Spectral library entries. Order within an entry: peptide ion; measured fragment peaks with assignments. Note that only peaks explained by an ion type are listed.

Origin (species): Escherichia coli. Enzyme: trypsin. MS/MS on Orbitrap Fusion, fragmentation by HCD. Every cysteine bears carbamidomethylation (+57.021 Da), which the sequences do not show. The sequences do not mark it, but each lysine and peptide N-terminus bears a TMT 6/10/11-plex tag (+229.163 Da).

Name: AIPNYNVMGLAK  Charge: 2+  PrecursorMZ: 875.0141
273.218 = 13% a1 / 301.213 = 100% b1 / 376.281 = 41% y1 / 386.302 = 37% a2 /
414.297 = 79% b2 / 447.319 = 17% y2 / 617.425 = 21% y4 / 625.392 = 9% b4 /
748.464 = 26% y5 / 866.505 = 8% parent-NH3^2 / 961.575 = 13% y7 / 1335.735 = 52% y10
ID confidence: near certain

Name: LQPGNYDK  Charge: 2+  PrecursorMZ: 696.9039
136.075 = 4% imm. Y / 315.265 = 27% a1 / 343.260 = 62% b1 / 376.282 = 65% y1 /
443.324 = 17% a2 / 471.319 = 81% b2 / 491.309 = 12% y2 / 516.772 = 11% y7-H2O^2 /
654.372 = 10% y3 / 687.897 = 5% parent-H2O^2 / 688.391 = 16% parent-NH3^2 / 739.436 = 6% b5 /
768.415 = 6% y4 / 825.436 = 11% y5 / 902.498 = 4% b6 / 922.488 = 100% y6 /
1017.525 = 20% b7 / 1032.536 = 6% y7-H2O / 1033.521 = 16% y7-NH3 / 1050.546 = 9% y7
ID confidence: near certain

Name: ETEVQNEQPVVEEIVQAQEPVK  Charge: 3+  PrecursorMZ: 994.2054
169.133 = 25% internal PV-CO / 197.128 = 26% internal PV / 200.102 = 6% internal QA / 201.123 = 6% internal EV-CO /
228.133 = 9% internal VQ / 229.118 = 11% internal EV / 244.092 = 7% internal NE / 259.092 = 7% internal EE /
296.196 = 14% internal PVV / 358.160 = 10% internal VEE / 372.151 = 6% internal QNE / 376.281 = 45% y1 /
425.239 = 19% internal PVVE / 475.350 = 6% y2 / 554.282 = 15% internal PVVEE / 572.402 = 100% y3 /
589.308 = 21% b3 / 683.433 = 10% y4-H2O / 688.376 = 37% b4 / 701.444 = 18% y4 /
811.495 = 6% y5-H2O / 812.475 = 10% y5-NH3 / 816.434 = 38% b5 / 829.504 = 15% y5 /
900.539 = 23% y6 / 930.478 = 20% b6 / 1028.597 = 10% y7 / 1059.520 = 33% b7 /
1127.666 = 13% y8 / 1159.582 = 11% a8 / 1170.550 = 9% b8-NH3 / 1187.578 = 87% b8 /
1383.695 = 12% b10
ID confidence: near certain

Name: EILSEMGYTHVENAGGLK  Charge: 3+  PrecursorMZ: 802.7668
110.071 = 100% imm. H / 136.075 = 35% imm. Y / 209.139 = 14% internal HV-CO / 211.118 = 14% internal TH-CO /
237.134 = 15% internal HV / 239.113 = 14% internal TH / 359.218 = 29% b1 / 376.281 = 53% y1 /
472.302 = 34% b2 / 489.365 = 12% y2 / 546.387 = 22% y3 / 577.332 = 17% y9^2 /
585.386 = 35% b3 / 603.408 = 69% y4 / 672.418 = 22% b4 / 674.445 = 38% y5 /
686.844 = 23% b10-H2O^2 / 695.849 = 30% b10^2 / 696.351 = 43% b10^2 M+1 / 771.463 = 14% y6-NH3 /
788.487 = 52% y6 / 899.519 = 14% y7-H2O / 900.511 = 14% y7-NH3 / 917.529 = 76% y7 /
932.500 = 25% b6 / 989.521 = 77% b7 / 1016.598 = 37% y8 / 1124.587 = 20% a8 /
1152.585 = 45% b8 / 1235.622 = 31% b9-H2O / 1253.632 = 55% b9
ID confidence: near certain

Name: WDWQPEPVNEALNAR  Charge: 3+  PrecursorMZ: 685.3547
159.091 = 19% imm. W / 175.118 = 22% y1 / 531.282 = 76% b2 / 544.320 = 22% y5 /
717.359 = 42% b3 / 787.405 = 36% y7 / 817.425 = 21% a4 / 845.419 = 65% b4 /
886.473 = 17% y8 / 983.525 = 100% y9 / 1071.516 = 16% b6 / 1209.620 = 34% y11
ID confidence: near certain

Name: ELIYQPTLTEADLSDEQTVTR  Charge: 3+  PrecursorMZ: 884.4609
136.075 = 22% imm. Y / 171.112 = 6% internal PT-CO / 175.118 = 12% y1 / 181.097 = 21% internal PT-H2O /
199.107 = 10% internal PT / 231.097 = 7% internal TE / 276.166 = 9% y2 / 292.128 = 10% internal YQ /
476.282 = 8% y4 / 557.391 = 8% a3 / 585.386 = 85% b3 / 604.340 = 12% y5 /
733.382 = 24% y6 / 748.449 = 52% b4 / 848.410 = 19% y7 / 848.513 = 14% a5 /
876.507 = 100% b5 / 935.441 = 39% y8 / 1048.525 = 27% y9 / 1056.596 = 8% b7-H2O /
1074.607 = 11% b7 / 1163.551 = 24% y10 / 1234.589 = 27% y11 / 1363.631 = 12% y12 /
1464.680 = 15% y13
ID confidence: near certain